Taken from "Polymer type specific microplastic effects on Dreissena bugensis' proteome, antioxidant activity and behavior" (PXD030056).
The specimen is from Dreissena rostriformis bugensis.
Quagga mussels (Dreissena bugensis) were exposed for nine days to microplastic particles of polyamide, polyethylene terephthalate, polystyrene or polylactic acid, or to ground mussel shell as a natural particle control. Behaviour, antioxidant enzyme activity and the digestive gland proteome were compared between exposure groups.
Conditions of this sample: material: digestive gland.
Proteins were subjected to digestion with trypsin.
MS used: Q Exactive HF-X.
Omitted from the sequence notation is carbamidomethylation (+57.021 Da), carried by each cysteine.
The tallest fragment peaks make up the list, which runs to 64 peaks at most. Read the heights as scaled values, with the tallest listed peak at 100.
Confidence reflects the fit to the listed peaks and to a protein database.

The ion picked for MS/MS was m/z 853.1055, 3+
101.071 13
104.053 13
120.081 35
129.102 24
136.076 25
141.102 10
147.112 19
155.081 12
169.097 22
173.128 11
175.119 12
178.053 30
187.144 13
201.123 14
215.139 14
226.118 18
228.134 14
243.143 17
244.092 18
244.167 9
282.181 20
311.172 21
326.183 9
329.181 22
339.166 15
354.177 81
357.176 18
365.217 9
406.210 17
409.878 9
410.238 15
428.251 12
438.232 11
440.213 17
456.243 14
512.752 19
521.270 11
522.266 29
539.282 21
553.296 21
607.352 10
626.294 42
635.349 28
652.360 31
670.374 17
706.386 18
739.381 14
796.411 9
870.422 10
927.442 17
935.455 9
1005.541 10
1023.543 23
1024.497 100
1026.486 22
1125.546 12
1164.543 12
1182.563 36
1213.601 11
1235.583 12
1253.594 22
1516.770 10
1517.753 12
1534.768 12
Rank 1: EGGLVTLPGAQPAIAGTPGMIGYGMAK, 0.99
Elemental formula: C113H185N29O34S2; Precursor error: -5.2 ppm; Order taken from the database: E1-G3, T6-L7, P8-Q11, P12-I14, G22-Y23, G24-A26
Annotation:
101.071 13 immonium Q
104.053 13 immonium M
120.081 35 ?
129.102 24 y1-H2O
136.076 25 immonium Y
141.102 10 PA-CO internal
147.112 19 y1
155.081 12 PG internal
169.097 22 PA internal
173.128 11 ?
175.119 12 ?
178.053 30 ?
187.144 13 TL-CO internal
201.123 14 y2-NH3
215.139 14 TL internal
226.118 18 QP internal
228.134 14 GGL internal
243.143 17 ?
244.092 18 b3
244.167 9 ?
282.181 20 PAI internal
311.172 21 ?
326.183 9 ?
329.181 22 a4
339.166 15 b4-H2O
354.177 81 PGAQ internal
357.176 18 b4
365.217 9 ?
406.210 17 y4
409.878 9 ?
410.238 15 QPAI internal
428.251 12 a5
438.232 11 b5-H2O
440.213 17 ?
456.243 14 b5
512.752 19 y10++
521.270 11 ?
522.266 29 PGAQPA internal
539.282 21 b6-H2O
553.296 21 ?
607.352 10 ?
626.294 42 y6
635.349 28 ?
652.360 31 b7-H2O
670.374 17 b7
706.386 18 ?
739.381 14 y7
796.411 9 ?
870.422 10 y8
927.442 17 y9
935.455 9 ?
1005.541 10 b11-H2O
1023.543 23 b11
1024.497 100 y10
1026.486 22 ?
1125.546 12 y11
1164.543 12 y12-H2O
1182.563 36 y12
1213.601 11 ?
1235.583 12 y13-H2O
1253.594 22 y13
1516.770 10 y16-H2O
1517.753 12 y16-NH3
1534.768 12 y16